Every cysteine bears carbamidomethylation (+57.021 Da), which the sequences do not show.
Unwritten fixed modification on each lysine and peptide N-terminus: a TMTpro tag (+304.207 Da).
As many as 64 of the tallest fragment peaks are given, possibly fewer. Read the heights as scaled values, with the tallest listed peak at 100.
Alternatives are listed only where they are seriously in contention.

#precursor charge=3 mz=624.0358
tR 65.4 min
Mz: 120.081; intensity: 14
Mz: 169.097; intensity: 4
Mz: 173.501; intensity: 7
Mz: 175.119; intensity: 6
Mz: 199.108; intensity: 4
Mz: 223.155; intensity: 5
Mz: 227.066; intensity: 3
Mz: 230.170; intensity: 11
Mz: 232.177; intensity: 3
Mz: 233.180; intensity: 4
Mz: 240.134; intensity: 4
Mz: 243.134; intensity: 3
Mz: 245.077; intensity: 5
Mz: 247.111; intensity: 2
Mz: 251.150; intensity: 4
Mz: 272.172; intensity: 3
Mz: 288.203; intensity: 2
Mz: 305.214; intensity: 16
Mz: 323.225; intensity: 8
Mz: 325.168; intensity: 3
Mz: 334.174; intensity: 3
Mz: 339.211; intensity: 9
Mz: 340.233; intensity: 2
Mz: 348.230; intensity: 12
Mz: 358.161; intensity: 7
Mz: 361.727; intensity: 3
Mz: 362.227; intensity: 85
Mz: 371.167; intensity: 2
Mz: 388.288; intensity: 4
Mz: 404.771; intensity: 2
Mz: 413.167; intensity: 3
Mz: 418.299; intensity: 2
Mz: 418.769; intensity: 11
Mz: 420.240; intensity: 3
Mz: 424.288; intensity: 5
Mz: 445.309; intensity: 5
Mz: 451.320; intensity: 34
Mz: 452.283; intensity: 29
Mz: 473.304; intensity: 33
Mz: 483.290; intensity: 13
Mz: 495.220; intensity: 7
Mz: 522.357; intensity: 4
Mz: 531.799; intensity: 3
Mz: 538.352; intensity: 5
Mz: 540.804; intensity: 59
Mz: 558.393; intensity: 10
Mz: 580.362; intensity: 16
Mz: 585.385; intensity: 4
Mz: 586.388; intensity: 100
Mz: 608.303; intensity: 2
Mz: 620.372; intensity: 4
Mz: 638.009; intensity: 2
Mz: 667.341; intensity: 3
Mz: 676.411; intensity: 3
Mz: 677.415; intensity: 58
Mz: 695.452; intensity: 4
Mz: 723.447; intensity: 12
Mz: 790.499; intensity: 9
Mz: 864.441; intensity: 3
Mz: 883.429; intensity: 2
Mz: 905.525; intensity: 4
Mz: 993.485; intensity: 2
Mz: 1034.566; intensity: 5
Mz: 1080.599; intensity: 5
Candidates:
  PALHIEDLPEK | 0.99
Mods: only the fixed ones
Monoisotopic mass: 1869.0857 Da
Mass error: -0.1 ppm
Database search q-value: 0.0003
Order not fixed by the main ion series: P1-A2
Peak identities:
223.155,int LH-CO
227.066,int ED-H2O
243.134,int IE
245.077,int ED
251.150,int LH
305.214,whole tag
339.211,y3++
358.161,int IED
362.227,b4++
418.769,b5++
445.309,a2
451.320,y1
473.304,b2
483.290,b6++
495.220,int HIED
531.799,b7-H2O++
540.804,b7++
558.393,a3
580.362,y2
586.388,b3
677.415,y3
695.452,a4
723.447,b4
790.499,y4
905.525,y5
1034.566,y6
1080.599,b7

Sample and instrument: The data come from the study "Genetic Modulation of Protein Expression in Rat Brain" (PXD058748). This sample is of Rattus norvegicus origin. Sample conditions: material: whole brain. Digestion protease: trypsin. Tandem mass spectra were obtained on Orbitrap Fusion by means of HCD fragmentation.